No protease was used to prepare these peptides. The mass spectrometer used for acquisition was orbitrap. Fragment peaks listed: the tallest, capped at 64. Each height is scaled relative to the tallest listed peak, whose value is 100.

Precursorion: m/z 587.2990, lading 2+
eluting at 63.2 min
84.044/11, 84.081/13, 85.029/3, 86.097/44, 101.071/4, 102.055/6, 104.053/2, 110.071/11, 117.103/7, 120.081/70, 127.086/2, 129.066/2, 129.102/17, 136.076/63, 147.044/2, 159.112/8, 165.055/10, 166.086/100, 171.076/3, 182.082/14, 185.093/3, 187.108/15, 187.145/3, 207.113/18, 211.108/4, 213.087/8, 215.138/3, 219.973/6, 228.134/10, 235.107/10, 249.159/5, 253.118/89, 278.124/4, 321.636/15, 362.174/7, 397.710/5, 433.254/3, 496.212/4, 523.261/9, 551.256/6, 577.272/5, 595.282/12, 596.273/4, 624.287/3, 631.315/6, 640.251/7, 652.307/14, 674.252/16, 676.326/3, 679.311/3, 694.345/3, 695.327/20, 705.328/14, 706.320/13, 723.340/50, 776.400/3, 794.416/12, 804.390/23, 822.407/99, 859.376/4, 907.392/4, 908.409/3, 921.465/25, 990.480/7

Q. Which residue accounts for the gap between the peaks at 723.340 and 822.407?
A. Gap 99.067: valine (V), residue mass 99.068.

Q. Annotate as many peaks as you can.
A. imm(E-H2O) at 84.044; imm(Q) at 101.071; imm(E) at 102.055; imm(H) at 110.071; imm(F) at 120.081; int(VS-CO) at 159.112; y1 at 166.086; int(VS) at 187.108; b2-NH3 at 211.108; b2 at 228.134; y2-H2O at 235.107; y2 at 253.118; b7^2 at 362.174; a5 at 523.261; b5 at 551.256; b6 at 652.307; b7-H2O at 705.328; b7-NH3 at 706.320; b7 at 723.340; a8 at 794.416; b8-H2O at 804.390; b8 at 822.407

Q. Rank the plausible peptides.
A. {"VQEGHTAVVSF": "98%"}